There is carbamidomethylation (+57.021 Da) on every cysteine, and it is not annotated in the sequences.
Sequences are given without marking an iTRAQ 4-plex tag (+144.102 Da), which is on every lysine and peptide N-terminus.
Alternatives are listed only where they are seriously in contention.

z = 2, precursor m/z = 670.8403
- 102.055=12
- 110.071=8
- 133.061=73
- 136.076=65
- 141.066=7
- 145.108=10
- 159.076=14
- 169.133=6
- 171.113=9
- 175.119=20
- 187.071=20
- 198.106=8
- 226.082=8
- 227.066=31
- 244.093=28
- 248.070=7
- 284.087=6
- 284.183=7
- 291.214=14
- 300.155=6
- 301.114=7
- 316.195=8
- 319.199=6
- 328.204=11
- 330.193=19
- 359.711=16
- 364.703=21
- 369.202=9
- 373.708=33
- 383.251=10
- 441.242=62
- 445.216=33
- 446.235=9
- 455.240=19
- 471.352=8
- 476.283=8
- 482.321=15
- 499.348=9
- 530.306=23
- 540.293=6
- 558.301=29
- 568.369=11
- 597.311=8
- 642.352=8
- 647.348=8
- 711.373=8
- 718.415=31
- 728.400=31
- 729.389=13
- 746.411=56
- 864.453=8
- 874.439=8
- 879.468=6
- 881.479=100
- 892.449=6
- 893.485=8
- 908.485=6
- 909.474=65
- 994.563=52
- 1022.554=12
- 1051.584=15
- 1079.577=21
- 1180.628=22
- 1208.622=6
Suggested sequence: RVVCSYLGEN [0.99]
Mods: only the fixed ones; Theoretical neutral mass: 1339.6676 Da; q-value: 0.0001; Cleavage: one end was not made by the enzyme
Fragment annotation:
- 102.055=12 (Imm-E)
- 110.071=8 (?)
- 133.061=73 (y1)
- 136.076=65 (Imm-Y)
- 141.066=7 (?)
- 145.108=10 (intact tag)
- 159.076=14 (internal-GE-28)
- 169.133=6 (?)
- 171.113=9 (internal-LG)
- 175.119=20 (?)
- 187.071=20 (internal-GE)
- 198.106=8 (?)
- 226.082=8 (?)
- 227.066=31 (?)
- 244.093=28 (y2-18)
- 248.070=7 (internal-CS)
- 284.087=6 (?)
- 284.183=7 (?)
- 291.214=14 (?)
- 300.155=6 (internal-LGE)
- 301.114=7 (y3-18)
- 316.195=8 (?)
- 319.199=6 (?)
- 328.204=11 (?)
- 330.193=19 (?)
- 359.711=16 (?)
- 364.703=21 (b5-18(2+))
- 369.202=9 (?)
- 373.708=33 (b5(2+))
- 383.251=10 (b2-17)
- 441.242=62 (?)
- 445.216=33 (?)
- 446.235=9 (b6-18(2+))
- 455.240=19 (b6(2+))
- 471.352=8 (a3)
- 476.283=8 (?)
- 482.321=15 (b3-17)
- 499.348=9 (b3)
- 530.306=23 (?)
- 540.293=6 (b8(2+))
- 558.301=29 (?)
- 568.369=11 (?)
- 597.311=8 (?)
- 642.352=8 (b4-17)
- 647.348=8 (?)
- 711.373=8 (?)
- 718.415=31 (a5)
- 728.400=31 (b5-18)
- 729.389=13 (b5-17)
- 746.411=56 (b5)
- 864.453=8 (?)
- 874.439=8 (?)
- 879.468=6 (?)
- 881.479=100 (a6)
- 892.449=6 (b6-17)
- 893.485=8 (?)
- 908.485=6 (?)
- 909.474=65 (b6)
- 994.563=52 (a7)
- 1022.554=12 (b7)
- 1051.584=15 (a8)
- 1079.577=21 (b8)
- 1180.628=22 (a9)
- 1208.622=6 (b9)

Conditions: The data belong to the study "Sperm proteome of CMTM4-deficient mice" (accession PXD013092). Organism(s): Mus musculus. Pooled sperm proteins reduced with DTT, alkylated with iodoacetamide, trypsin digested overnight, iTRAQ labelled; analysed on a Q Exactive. Enzymatic digestion was performed using trypsin. Instrument for these spectra: Q Exactive.